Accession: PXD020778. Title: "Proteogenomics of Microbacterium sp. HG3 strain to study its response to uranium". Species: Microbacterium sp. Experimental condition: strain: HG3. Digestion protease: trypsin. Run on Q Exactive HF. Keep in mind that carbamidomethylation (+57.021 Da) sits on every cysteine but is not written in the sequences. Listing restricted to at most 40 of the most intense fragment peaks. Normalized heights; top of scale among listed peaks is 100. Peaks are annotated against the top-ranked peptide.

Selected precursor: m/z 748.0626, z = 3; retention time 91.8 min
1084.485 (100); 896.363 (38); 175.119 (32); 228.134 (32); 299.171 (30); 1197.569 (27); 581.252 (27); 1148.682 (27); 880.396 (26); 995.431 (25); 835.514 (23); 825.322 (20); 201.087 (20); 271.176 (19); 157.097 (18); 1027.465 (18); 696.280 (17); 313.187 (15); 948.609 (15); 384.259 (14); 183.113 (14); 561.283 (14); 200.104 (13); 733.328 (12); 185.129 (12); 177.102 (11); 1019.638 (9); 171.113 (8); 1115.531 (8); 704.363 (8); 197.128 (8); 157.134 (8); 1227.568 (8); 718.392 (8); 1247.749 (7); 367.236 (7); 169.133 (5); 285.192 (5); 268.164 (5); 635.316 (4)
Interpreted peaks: 896.363: y(8) | 175.119: y(1) | 581.252: y(5) | 1148.682: b(12) | 995.431: y(9) | 835.514: b(9) | 825.322: y(7) | 696.280: y(6) | 313.187: int(GAIA) | 948.609: b(10) | 185.129: b(2) | 1019.638: b(11) | 157.134: a(2) | 1247.749: b(13)
What it could be:
1) LAGLRPVGAIAEVVAEDGSMMR [high]
Elemental formula: C95H164N28O30S2
Matched intensity: 38%
Bond coverage: 11 of 21
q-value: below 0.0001
Neutral mass: 2241.166 Da
Likely interfering peptide: VGAAIGFFGDAWER (2+, m/z 748.37): 157.097: b(2) | 228.134: b(3) | 299.171: b(4) | 561.283: y(4) | 733.328: y(6) | 880.396: y(7) | 1027.465: y(8) | 1084.485: y(9) | 1197.569: y(10)